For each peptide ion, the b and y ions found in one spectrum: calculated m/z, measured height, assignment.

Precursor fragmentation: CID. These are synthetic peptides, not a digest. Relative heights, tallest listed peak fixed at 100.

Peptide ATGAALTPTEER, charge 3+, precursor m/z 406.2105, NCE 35
173.0921,100 b2
175.1190,11 y1
217.1057,9 y3(2+)
230.1135,2 b3
301.1506,25 b4
304.1616,6 y2
316.1559,25 y5(2+)
366.6798,12 y6(2+)
372.1878,33 b5
423.2218,66 y7(2+)
433.2041,2 y3
458.7404,5 y8(2+)
485.2718,39 b6
494.2589,5 y9(2+)
522.7697,58 y10(2+)
534.2518,3 y4
573.2935,69 y11(2+)
586.3195,10 b7
631.3046,12 y5
683.3723,1 b8
732.3522,1 y6
845.4363,1 y7

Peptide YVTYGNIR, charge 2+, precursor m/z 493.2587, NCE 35
175.1190,1 y1
263.1390,32 b2
288.2030,1 y2
311.6690,1 y5(2+)
362.1928,5 y6(2+)
364.1867,10 b3
402.2459,1 y3
411.7271,1 y7(2+)
459.2674,12 y4
527.2500,2 b4
584.2715,1 b5
622.3307,15 y5
698.3144,1 b6
723.3784,100 y6
811.3985,1 b7
822.4468,2 y7

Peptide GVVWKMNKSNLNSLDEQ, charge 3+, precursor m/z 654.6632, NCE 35
256.1656,2 b3
276.1190,1 y2
351.1938,1 b6(2+)
391.1460,2 y3
408.2153,1 b7(2+)
442.2449,1 b4
472.2628,1 b8(2+)
504.2300,1 y4
515.7787,1 b9(2+)
570.3398,1 b5
572.8002,3 b10(2+)
574.2831,3 y10(2+)
591.2620,5 y5
629.3423,8 b11(2+)
631.3046,1 y11(2+)
686.3637,8 b12(2+)
696.8248,1 y12(2+)
701.3803,1 b6
705.3050,2 y6
729.8798,5 b13(2+)
760.8723,1 y13(2+)
786.4218,28 b14(2+)
815.4233,1 b7
818.3890,1 y7
843.9352,43 b15(2+)
853.9120,9 y14(2+)
903.4462,11 y15(2+)
908.4565,100 b16(2+)
932.4319,1 y8
943.5182,1 b8
1019.4640,1 y9
1030.5503,1 b9
1144.5931,1 b10
1147.5590,1 y10
1257.6772,1 b11
1261.6019,1 y11

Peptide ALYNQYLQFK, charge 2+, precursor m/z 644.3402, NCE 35
185.1284,2 b2
294.1812,18 y2
348.1918,5 b3
413.7265,2 y6(2+)
422.2398,24 y3
462.2347,6 b4
535.3239,21 y4
552.2797,100 y8(2+)
590.2933,14 b5
608.8217,12 y9(2+)
698.3872,32 y5
753.3566,8 b6
826.4457,17 y6
866.4407,11 b7
940.4887,37 y7
994.4993,16 b8
1103.5520,26 y8
1141.5676,10 b9
1216.6361,1 y9

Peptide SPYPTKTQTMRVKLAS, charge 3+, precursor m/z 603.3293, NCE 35
177.0870,1 y2
185.0921,4 b2
259.1708,1 y5(2+)
290.1711,5 y3
337.2214,1 y6(2+)
348.1554,14 b3
388.2029,1 b7(2+)
418.2660,3 y4
445.2082,7 b4
452.2322,6 b8(2+)
453.2655,10 y8(2+)
502.7560,19 b9(2+)
517.2948,9 y9(2+)
517.3344,9 y5
546.2559,13 b5
567.8186,25 y10(2+)
568.2762,55 b10(2+)
631.8661,8 y11(2+)
646.3268,9 b11(2+)
673.4355,11 y6
674.3508,8 b6
682.3900,16 y12(2+)
730.9163,100 y13(2+)
759.9085,24 b13(2+)
775.3985,5 b7
804.4760,7 y7
812.4480,56 y14(2+)
816.4505,27 b14(2+)
903.4570,2 b8
905.5237,5 y8
1004.5048,10 b9
1033.5823,2 y9
1134.6300,2 y10
1135.5452,2 b10
1291.6464,1 b11

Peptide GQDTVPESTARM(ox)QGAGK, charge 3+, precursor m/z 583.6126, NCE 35
186.0873,4 b2
204.1343,1 y2
275.1714,1 y3
301.1143,3 b3
304.1471,1 y6(2+)
382.1976,1 y7(2+)
402.1619,6 b4
417.7162,1 y8(2+)
460.2514,1 y5
468.2400,1 y9(2+)
501.2303,12 b5
511.7560,3 y10(2+)
571.7755,39 b11(2+)
576.2773,2 y11(2+)
598.2831,1 b6
607.2868,1 y6
624.8037,100 y12(2+)
674.3379,18 y13(2+)
709.3224,1 b13(2+)
724.8618,28 y14(2+)
727.3257,1 b7
737.8332,1 b14(2+)
763.3879,1 y7
773.3517,18 b15(2+)
782.3752,59 y15(2+)
801.8625,1 b16(2+)
814.3577,1 b8
834.4250,1 y8
846.4045,1 y16(2+)
915.4054,1 b9
935.4727,1 y9
986.4425,1 b10
1022.5048,1 y10
1151.5474,1 y11
1248.6001,1 y12
1417.6376,1 b13

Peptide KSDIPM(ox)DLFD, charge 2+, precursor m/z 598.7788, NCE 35
216.1343,1 b2
271.1526,1 b5(2+)
281.1132,18 y2
331.1612,1 b3
394.1973,1 y3
402.1838,1 b7(2+)
444.2453,100 b4
458.7259,8 b8(2+)
509.2242,4 y4
532.2601,69 b9(2+)
541.2980,1 b5
656.2596,1 y5
688.3334,4 b6
753.3124,85 y6
803.3604,5 b7
866.3964,1 y7
916.4445,40 b8
981.4234,1 y8
1063.5128,5 b9
1068.4554,1 y9

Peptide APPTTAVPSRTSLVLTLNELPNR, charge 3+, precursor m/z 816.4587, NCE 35
289.1619,3 y2
367.1976,7 b4
371.6957,3 y6(2+)
386.2146,39 y3
428.2378,5 y7(2+)
468.2453,5 b5
478.7616,3 y8(2+)
499.2987,26 y4
535.3036,3 y9(2+)
539.2824,14 b6
540.2958,7 b11(2+)
628.3413,16 y5
638.3508,56 b7
640.3539,9 b13(2+)
641.3799,4 y11(2+)
684.8959,9 y12(2+)
689.8881,23 b14(2+)
742.3842,52 y6
746.4301,42 b15(2+)
796.9540,29 b16(2+)
853.4960,57 b17(2+)
855.4683,20 y7
905.5127,20 y16(2+)
910.5175,11 b18(2+)
955.0469,19 y17(2+)
956.5160,34 y8
975.0388,38 b19(2+)
978.5367,5 b10
990.5655,16 y18(2+)
1031.5808,100 b20(2+)
1069.6000,13 y9
1079.5844,5 b11
1080.1072,5 b21(2+)
1091.6132,14 y20(2+)
1137.1287,4 b22(2+)
1140.1395,47 y21(2+)
1166.6165,3 b12
1168.6685,3 y10
1279.7004,4 b13
1281.7526,3 y11
1378.7689,3 b14
1491.8529,1 b15
1810.0181,1 y16

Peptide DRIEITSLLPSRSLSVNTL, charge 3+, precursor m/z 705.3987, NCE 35
233.1496,1 y2
272.1353,1 b2
314.1767,1 b5(2+)
347.1925,7 y3
364.7005,1 b6(2+)
385.2194,1 b3
408.2165,1 b7(2+)
445.2587,1 y8(2+)
446.2609,2 y4
464.7585,4 b8(2+)
514.2620,1 b4
521.3006,7 b9(2+)
533.2930,8 y5
537.3011,5 y10(2+)
569.8270,1 b10(2+)
593.8431,1 y11(2+)
613.3430,1 b11(2+)
627.3461,1 b5
646.3770,2 y6
650.3852,1 y12(2+)
691.3936,3 b12(2+)
693.9012,13 y13(2+)
728.3937,1 b6
733.4091,1 y7
734.9095,3 b13(2+)
744.4250,1 y14(2+)
791.4516,45 b14(2+)
815.4258,2 b7
834.9676,15 b15(2+)
865.4883,1 y16(2+)
884.5018,100 b16(2+)
889.5101,1 y8
922.0304,1 y17(2+)
928.5098,8 b8
941.5233,20 b17(2+)
976.5422,1 y9
1000.0809,1 y18(2+)
1041.5939,5 b9
1073.5950,8 y10
1138.6466,1 b10
1186.6790,1 y11
1225.6787,1 b11

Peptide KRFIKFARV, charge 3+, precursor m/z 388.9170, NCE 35
118.0863,1 y1
143.1053,1 b2(2+)
173.1159,1 y3(2+)
216.6395,1 b3(2+)
246.6501,15 y4(2+)
273.1815,1 b4(2+)
274.1874,3 y2
285.2033,1 b2
310.6976,8 y5(2+)
337.2290,58 b5(2+)
345.2245,29 y3
367.2396,1 y6(2+)
410.7632,3 b6(2+)
432.2718,2 b3
440.7738,3 y7(2+)
446.2818,1 b7(2+)
492.2929,100 y4
518.8243,6 y8(2+)
545.3558,18 b4
620.3879,8 y5
673.4508,3 b5
733.4719,1 y6
820.5192,1 b6
880.5403,1 y7
891.5563,1 b7

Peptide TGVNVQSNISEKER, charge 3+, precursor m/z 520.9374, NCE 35
159.0764,3 b2
175.1190,2 y1
216.6319,1 y3(2+)
258.1448,6 b3
281.1532,1 y4(2+)
304.1616,1 y2
324.6692,1 y5(2+)
372.1878,4 b4
381.2112,1 y6(2+)
432.2565,2 y3
438.2327,3 y7(2+)
471.2562,8 b5
481.7487,11 y8(2+)
545.7780,26 y9(2+)
561.2991,1 y4
595.3122,16 y10(2+)
599.3148,2 b6
629.3253,1 b12(2+)
648.3311,4 y5
652.3337,100 y11(2+)
686.3468,1 b7
701.8679,29 y12(2+)
730.3786,16 y13(2+)
761.4152,1 y6
800.3897,1 b8
875.4581,1 y7
913.4738,1 b9
962.4902,1 y8
1000.5058,1 b10
1090.5487,1 y9
1129.5483,1 b11
1189.6172,1 y10
1303.6600,1 y11